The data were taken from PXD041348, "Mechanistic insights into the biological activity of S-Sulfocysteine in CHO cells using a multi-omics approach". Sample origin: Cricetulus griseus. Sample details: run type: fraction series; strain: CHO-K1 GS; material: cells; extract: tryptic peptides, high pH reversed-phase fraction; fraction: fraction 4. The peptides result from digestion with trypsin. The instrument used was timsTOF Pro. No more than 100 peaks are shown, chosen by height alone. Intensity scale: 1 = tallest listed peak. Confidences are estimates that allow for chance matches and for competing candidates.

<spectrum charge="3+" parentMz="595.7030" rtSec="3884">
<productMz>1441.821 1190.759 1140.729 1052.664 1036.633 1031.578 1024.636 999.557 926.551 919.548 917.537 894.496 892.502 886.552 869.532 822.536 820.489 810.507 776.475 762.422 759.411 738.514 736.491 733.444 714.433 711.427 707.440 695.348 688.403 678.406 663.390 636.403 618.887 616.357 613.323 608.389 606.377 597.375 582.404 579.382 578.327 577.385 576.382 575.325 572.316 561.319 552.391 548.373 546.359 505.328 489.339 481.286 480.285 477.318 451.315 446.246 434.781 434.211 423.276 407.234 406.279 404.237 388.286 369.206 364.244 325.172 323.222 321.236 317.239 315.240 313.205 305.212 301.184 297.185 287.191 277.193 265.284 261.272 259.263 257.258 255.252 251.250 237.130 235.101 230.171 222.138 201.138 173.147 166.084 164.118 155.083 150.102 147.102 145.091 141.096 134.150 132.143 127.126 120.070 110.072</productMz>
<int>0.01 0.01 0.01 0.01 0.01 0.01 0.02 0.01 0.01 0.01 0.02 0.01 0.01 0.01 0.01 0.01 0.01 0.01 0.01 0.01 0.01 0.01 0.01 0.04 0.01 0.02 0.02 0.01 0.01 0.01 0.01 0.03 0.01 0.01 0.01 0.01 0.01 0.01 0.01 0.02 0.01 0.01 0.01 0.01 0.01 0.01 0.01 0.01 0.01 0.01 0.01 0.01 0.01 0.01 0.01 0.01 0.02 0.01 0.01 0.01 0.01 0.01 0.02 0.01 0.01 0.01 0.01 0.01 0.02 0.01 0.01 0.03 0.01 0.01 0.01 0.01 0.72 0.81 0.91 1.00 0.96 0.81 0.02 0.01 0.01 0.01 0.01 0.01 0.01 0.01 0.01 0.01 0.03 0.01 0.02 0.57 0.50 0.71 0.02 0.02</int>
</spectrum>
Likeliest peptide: [+304.2071]-K[+304.2071]MPSPGQK[+304.2071]
Certainty: 90%
Other candidates: none in contention
Formula: C61[13C]21H140N14[15N]6O20S; Monoisotopic mass: 1784.0800 Da; Share of listed intensity explained: 25%; Cleavages seen: 6 of 7; Precursor neutral mass: 1784.087 Da
Assignments:
tag reporter	127.126
tag reporter	134.150
tag reporter	132.143
y4	733.444
y3	636.403
intact tag	305.212
y6	917.537
y2	579.382
b2++	434.781
y5	820.489
y1	451.315